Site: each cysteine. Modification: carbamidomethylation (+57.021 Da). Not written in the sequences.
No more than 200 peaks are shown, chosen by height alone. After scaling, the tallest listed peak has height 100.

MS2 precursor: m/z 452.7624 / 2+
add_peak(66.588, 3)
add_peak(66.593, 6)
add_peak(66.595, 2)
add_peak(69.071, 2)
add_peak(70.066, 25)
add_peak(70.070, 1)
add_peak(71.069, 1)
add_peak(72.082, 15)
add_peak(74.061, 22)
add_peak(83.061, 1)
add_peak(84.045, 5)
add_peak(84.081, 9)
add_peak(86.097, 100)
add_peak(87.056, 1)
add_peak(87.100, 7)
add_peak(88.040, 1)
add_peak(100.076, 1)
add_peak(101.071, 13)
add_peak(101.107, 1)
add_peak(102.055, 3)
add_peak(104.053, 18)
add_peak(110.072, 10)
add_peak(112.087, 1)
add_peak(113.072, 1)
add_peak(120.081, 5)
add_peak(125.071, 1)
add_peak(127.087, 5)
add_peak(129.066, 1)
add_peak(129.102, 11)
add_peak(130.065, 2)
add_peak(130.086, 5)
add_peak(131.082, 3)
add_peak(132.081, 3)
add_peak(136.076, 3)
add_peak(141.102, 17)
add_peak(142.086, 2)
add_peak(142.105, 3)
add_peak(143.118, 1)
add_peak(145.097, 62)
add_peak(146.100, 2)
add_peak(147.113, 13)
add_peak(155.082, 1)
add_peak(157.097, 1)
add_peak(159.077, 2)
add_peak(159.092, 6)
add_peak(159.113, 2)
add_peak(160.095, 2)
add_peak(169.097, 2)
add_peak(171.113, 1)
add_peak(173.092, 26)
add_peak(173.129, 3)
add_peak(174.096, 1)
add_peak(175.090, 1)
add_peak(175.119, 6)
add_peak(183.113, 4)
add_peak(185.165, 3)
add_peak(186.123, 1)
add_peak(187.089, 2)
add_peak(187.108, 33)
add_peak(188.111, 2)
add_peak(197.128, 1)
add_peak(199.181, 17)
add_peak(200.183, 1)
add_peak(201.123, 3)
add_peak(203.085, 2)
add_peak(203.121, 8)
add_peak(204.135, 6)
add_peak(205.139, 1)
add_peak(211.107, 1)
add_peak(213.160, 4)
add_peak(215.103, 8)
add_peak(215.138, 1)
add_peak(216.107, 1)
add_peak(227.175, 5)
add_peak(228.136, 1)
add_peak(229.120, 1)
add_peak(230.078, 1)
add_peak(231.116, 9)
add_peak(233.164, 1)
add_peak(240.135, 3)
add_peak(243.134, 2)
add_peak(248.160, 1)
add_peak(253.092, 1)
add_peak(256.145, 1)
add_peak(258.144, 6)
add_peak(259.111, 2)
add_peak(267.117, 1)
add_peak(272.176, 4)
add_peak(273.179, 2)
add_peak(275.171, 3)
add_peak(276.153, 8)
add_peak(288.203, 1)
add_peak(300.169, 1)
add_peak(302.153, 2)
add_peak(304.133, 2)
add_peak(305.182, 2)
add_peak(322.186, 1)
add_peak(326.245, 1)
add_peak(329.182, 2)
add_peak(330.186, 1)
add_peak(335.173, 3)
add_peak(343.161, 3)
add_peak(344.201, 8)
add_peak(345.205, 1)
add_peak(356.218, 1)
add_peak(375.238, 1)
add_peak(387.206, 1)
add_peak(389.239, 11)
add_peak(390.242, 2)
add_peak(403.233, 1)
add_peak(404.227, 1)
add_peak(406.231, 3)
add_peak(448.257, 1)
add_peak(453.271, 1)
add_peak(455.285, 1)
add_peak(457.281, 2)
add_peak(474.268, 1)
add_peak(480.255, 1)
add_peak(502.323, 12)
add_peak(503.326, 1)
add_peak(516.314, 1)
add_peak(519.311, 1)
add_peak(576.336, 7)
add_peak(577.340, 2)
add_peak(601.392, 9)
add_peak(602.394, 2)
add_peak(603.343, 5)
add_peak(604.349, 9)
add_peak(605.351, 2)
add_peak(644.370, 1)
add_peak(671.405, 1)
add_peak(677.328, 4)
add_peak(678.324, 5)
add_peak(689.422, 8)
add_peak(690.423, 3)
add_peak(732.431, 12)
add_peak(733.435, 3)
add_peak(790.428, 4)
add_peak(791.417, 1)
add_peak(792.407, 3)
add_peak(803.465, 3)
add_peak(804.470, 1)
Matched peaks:
* 147.113 = y1
* 276.153 = y2
* 389.239 = y3
* 502.323 = y4
* 601.392 = y5
* 732.431 = y6
* 803.465 = y7
* 173.092 = b2
* 304.133 = b3
* 129.102 = y1-H2O
* 130.086 = y1-NH3
* 258.144 = y2-H2O
* 155.082 = b2-H2O
* 74.061 = a1
* 145.097 = a2
* 175.090 = internal AM-CO
* 185.165 = internal VI-CO
* 199.181 = internal IL-CO
* 203.085 = internal AM
* 203.121 = internal MV-CO
* 213.160 = internal VI
* 215.138 = internal LE-CO
* 227.175 = internal IL
* 231.116 = internal MV
* 243.134 = internal LE
* 302.153 = internal AMV
* 326.245 = internal VIL
* 344.201 = internal MVI
* 356.218 = internal ILE
* 455.285 = internal VILE
* 457.281 = internal MVIL
* 72.082 = V immonium
* 84.045 = E-H2O immonium
* 84.081 = K-NH3 immonium
* 86.097 = L/I immonium
* 101.107 = K immonium
* 102.055 = E immonium
* 104.053 = M immonium
* 87.100 = L/I immonium iso1
* 146.100 = a2 iso1
* 174.096 = b2 iso1
* 200.183 = internal IL-CO iso1
* 345.205 = internal MVI iso1
* 390.242 = y3 iso1
* 503.326 = y4 iso1
* 602.394 = y5 iso1
* 733.435 = y6 iso1
* 804.470 = y7 iso1
Best candidate: TAMVILEK
Est. probability: 99%
Alternatives: none in contention
Modified residues: none; Chemical formula: C40H73N9O12S; Calculated mass: 903.5099 Da; Precursor mass error: +0.3 ppm; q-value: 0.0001; Protein: Conserved domain protein (MXAN_1732, Q1DBJ1); Protein positions: 393-400; Taxon: Myxococcus xanthus; Measured neutral mass: 903.510 Da; Order taken from the database: none

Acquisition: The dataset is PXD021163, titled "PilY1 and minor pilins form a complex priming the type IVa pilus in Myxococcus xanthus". Material from Myxococcus xanthus DK 1622 was analysed. Sample details: strain: DK1622 derivative. Protein digestion was performed with trypsin. Instrument = Q Exactive.